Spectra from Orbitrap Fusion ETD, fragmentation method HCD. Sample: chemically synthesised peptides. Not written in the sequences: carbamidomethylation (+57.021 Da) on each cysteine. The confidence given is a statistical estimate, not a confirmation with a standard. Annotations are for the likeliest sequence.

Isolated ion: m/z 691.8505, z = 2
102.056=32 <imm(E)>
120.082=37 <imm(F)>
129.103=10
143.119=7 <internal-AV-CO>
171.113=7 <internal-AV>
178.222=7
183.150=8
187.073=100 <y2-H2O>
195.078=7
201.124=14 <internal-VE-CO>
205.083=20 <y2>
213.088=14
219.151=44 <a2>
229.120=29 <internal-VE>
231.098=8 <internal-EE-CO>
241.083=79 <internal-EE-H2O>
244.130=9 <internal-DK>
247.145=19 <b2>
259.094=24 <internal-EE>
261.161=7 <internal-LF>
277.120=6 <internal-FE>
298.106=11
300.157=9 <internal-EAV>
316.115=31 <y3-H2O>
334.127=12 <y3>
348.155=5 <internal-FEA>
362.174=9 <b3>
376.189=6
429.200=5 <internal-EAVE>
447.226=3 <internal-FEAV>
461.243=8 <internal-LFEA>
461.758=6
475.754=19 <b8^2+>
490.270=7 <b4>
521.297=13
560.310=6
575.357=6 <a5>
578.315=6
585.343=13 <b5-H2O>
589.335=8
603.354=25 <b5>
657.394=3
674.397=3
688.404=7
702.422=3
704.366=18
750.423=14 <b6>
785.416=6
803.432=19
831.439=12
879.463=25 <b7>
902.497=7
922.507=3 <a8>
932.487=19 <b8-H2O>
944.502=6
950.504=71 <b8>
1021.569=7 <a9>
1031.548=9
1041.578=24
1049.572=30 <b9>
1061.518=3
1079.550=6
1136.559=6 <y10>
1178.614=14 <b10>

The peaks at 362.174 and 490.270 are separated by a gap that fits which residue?
Taking the difference yields 128.096, in agreement with lysine (K), residue mass 128.095.

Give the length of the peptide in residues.
The peptide has 12 residues.

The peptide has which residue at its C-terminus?
That is glycine (G).

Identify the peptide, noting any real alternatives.
1. FVDKLFEAVEEG | confident, 99%

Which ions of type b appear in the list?
b2, b3, b4, b5, b6, b7, b8, b9 and b10.

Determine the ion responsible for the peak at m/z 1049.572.
The peak at m/z 1049.572 belongs to b9, i.e. the first 9 residues (FVDKLFEAV), charge 1+.

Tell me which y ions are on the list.
y2, y3 and y10.